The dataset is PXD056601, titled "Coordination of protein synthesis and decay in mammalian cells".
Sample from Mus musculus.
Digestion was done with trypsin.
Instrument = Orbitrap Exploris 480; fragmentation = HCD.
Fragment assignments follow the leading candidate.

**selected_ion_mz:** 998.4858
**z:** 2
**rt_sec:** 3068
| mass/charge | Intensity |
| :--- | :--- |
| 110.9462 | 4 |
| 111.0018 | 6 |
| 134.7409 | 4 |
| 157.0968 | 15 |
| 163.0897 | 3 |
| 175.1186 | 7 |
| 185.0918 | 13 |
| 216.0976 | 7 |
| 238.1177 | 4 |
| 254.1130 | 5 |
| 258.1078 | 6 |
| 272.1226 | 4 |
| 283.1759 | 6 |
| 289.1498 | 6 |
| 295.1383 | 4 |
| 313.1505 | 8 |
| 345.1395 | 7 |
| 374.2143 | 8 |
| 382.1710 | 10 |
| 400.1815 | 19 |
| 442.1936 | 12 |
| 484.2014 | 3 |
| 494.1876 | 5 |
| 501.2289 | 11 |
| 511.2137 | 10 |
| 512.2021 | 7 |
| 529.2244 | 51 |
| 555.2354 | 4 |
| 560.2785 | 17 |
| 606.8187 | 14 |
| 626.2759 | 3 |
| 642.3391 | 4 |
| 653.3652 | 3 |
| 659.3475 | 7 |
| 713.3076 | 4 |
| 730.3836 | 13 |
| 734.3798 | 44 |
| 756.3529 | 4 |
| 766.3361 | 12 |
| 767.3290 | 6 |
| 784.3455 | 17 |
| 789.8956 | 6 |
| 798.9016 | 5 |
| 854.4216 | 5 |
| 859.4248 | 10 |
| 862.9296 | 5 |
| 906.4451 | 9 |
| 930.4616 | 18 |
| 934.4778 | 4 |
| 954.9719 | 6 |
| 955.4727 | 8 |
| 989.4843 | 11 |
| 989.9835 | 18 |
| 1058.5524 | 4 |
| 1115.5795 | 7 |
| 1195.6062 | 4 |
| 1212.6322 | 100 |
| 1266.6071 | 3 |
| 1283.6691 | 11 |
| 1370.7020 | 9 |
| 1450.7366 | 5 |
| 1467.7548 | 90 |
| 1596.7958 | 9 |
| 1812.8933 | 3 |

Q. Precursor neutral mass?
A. Using (m/z − 1.00728) × 2, the mass is 1994.957 Da.

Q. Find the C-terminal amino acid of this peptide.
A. Arginine, written R.

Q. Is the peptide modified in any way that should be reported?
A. Modifications to report: none.

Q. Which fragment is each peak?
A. 175.1186 y1, 374.2143 y3, 560.2785 y5, 659.3475 y6, 730.3836 y7, 859.4248 y8, 930.4616 y9, 1058.5524 y10, 1115.5795 y11, 1212.6322 y12, 606.8187 y12++, 1283.6691 y13, 642.3391 y13++, 1370.7020 y14, 1467.7548 y15, 734.3798 y15++, 1596.7958 y16, 798.9016 y16++, 862.9296 y17++, 906.4451 y18++, 954.9719 y19++, 185.0918 b2, 272.1226 b3, 400.1815 b4, 529.2244 b5, 626.2759 b6, 713.3076 b7, 784.3455 b8, 1195.6062 y12-NH3, 1450.7366 y15-NH3, 789.8956 y16-H2O++, 854.4216 y17-NH3++, 254.1130 b3-H2O, 382.1710 b4-H2O, 511.2137 b5-H2O, 512.2021 b5-NH3, 766.3361 b8-H2O, 157.0968 a2, 501.2289 a5, 756.3529 a8, 989.4843 prec-H2O++, 989.9835 prec-NH3++, 216.0976 int(SQ), 258.1078 int(QE), 283.1759 int(PGK), 295.1383 int(PSQ-H2O), 313.1505 int(PSQ), 345.1395 int(SQE), 442.1936 int(PSQE), 955.4727 y19++ isotope

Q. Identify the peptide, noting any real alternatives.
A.
  SPSQEPSAPGKAEAVGEQAR (99%)

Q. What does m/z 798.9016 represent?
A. The signal at m/z 798.9016 is annotated y16++: the last 16 residues (EPSAPGKAEAVGEQAR), charge 2+.

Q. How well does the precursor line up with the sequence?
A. The m/z should be 998.4901 in theory, so the error is -4.4 ppm.

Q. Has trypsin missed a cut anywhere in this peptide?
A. Yes, 1; the enzyme did not cut after K11.

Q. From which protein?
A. Eukaryotic translation initiation factor 3 subunit B (Eif3b, Q8JZQ9), residues 88 to 107.